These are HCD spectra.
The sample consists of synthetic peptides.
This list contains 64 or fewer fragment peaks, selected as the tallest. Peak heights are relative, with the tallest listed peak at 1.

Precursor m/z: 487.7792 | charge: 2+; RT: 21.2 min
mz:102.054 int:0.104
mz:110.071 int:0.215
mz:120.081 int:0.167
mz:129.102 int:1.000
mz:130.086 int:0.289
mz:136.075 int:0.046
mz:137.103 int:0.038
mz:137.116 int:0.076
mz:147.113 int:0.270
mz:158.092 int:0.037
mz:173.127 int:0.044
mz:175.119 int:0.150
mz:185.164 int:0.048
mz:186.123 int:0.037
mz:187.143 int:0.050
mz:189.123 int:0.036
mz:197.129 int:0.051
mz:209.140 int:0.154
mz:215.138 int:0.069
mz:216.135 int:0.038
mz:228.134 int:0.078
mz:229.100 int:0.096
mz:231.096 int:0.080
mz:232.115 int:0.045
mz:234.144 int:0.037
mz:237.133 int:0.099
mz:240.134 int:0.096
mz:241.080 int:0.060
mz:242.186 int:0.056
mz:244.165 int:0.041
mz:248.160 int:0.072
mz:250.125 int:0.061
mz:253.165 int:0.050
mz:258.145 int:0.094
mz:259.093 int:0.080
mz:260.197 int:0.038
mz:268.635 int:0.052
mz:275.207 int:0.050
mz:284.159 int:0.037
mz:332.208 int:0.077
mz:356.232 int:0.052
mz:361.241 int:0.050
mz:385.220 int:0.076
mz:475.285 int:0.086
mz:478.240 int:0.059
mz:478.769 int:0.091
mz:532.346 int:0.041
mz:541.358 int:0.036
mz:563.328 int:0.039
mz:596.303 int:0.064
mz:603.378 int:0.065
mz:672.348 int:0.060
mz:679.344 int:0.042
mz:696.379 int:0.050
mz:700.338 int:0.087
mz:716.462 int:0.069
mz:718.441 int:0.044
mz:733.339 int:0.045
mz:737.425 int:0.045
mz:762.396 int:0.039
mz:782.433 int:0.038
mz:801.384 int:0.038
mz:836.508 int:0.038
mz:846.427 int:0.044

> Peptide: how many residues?
8 residues.

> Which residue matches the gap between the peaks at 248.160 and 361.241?
A difference of 113.081 is observed; it matches leucine or isoleucine (L/I), residue mass 113.084.

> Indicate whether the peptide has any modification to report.
None.

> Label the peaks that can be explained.
147.113	y1+
248.160	y2+
361.241	y3+
475.285	y4+
603.378	y5+
716.462	y6+
259.093	b2+
129.102	y1-H2O+
130.086	y1-NH3+
241.080	b2-H2O+
596.303	b5-H2O+
102.054	a1+
231.096	a2+
478.769	precursor-H2O++

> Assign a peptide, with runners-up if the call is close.
EELKNLTK
Est. probability: 99%

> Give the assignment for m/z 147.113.
At m/z 147.113: y1+, corresponding to the last residue (K), charge 1+.

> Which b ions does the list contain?
b2.

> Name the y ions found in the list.
y1, y2, y3, y4, y5 and y6.